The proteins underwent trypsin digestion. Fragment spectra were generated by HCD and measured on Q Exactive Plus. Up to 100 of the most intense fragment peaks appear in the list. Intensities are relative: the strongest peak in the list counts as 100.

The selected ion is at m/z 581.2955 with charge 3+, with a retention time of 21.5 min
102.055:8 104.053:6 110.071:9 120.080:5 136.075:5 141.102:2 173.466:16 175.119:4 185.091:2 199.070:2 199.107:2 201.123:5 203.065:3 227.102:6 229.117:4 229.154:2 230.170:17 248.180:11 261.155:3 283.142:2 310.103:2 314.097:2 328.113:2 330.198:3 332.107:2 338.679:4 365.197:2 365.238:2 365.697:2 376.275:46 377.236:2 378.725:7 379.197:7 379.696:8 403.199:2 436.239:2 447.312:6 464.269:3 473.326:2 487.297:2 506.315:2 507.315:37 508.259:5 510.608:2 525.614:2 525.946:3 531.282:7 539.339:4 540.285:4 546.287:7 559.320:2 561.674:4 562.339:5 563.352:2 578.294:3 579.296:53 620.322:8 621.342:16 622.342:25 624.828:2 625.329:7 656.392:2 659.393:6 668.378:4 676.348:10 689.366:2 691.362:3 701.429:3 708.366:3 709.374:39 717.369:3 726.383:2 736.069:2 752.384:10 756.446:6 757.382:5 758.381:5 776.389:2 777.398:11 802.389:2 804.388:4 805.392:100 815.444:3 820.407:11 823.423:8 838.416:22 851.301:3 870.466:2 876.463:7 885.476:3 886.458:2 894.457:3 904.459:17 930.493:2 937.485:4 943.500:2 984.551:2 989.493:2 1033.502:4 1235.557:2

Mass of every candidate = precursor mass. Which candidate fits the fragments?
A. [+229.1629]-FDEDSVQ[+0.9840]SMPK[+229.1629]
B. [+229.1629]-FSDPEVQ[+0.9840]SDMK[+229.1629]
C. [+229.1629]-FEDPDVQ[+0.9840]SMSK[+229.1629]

B, which is [+229.1629]-FSDPEVQ[+0.9840]SDMK[+229.1629]. Tally of matched b and y ions: 3 for A, 14 for B and 2 for C.

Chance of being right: 99%
Identified fragments:
- imm. E, 102.055
- imm. M, 104.053
- imm. F, 120.080
- int(PE-CO), 199.107
- int(EV-CO), 201.123
- int(SD), 203.065
- int(PE), 227.102
- int(EV), 229.117
- intact tag, 230.170
- int(Q[+0.9840]SD-H2O), 314.097
- int(Q[+0.9840]SD), 332.107
- y1, 376.275
- b1, 377.236
- b2, 464.269
- y2, 507.315
- b3, 579.296
- y3, 622.342
- b4, 676.348
- y4-H2O, 691.362
- y4, 709.374
- a5, 777.398
- b5, 805.392
- y5-H2O, 820.407
- y5, 838.416
- a6, 876.463
- b6, 904.459
- y6, 937.485
- b7, 1033.502
- b9, 1235.557